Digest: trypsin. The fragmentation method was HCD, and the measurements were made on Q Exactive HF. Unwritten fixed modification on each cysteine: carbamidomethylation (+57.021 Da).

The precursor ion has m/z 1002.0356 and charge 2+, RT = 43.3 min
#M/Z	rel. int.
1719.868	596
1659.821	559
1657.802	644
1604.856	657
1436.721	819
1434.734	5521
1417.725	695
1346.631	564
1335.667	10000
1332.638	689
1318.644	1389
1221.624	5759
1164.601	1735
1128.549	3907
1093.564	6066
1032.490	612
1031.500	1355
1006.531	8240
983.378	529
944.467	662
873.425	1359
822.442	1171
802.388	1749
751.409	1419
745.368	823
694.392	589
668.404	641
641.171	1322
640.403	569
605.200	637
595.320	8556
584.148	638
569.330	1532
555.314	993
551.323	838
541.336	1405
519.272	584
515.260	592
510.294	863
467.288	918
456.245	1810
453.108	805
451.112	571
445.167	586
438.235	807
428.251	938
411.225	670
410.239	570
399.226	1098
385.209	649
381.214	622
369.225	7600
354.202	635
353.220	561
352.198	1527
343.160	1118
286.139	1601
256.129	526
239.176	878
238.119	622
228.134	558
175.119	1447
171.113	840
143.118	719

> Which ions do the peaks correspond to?
  175.119 y1
  369.225 y3
  595.320 y5
  694.392 y6
  751.409 y7
  822.442 y8
  1006.531 y10
  1093.564 y11
  1164.601 y12
  1221.624 y13
  1335.667 y14
  1434.734 y15
  1719.868 y18
  171.113 b2
  399.226 b4
  456.245 b5
  569.330 b6
  668.404 b7
  352.198 y3-NH3
  1318.644 y14-NH3
  381.214 b4-H2O
  438.235 b5-H2O
  551.323 b6-H2O
  143.118 a2
  428.251 a5
  541.336 a6
  640.403 a7
  228.134 AGV internal
  238.119 ASP-H2O internal
  256.129 ASP internal
  286.139 LDG internal
  343.160 ASPS internal
  385.209 DGLV internal

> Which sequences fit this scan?
GLLDGLVNGASPSAGVPEPPR
Match confidence: firm

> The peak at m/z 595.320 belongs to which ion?
The ion at m/z 595.320 is y5, corresponding to the last 5 residues (PEPPR), charge 1+.

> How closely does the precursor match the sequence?
Taking 1002.0315 as the calculated m/z, the error equals +4.1 ppm.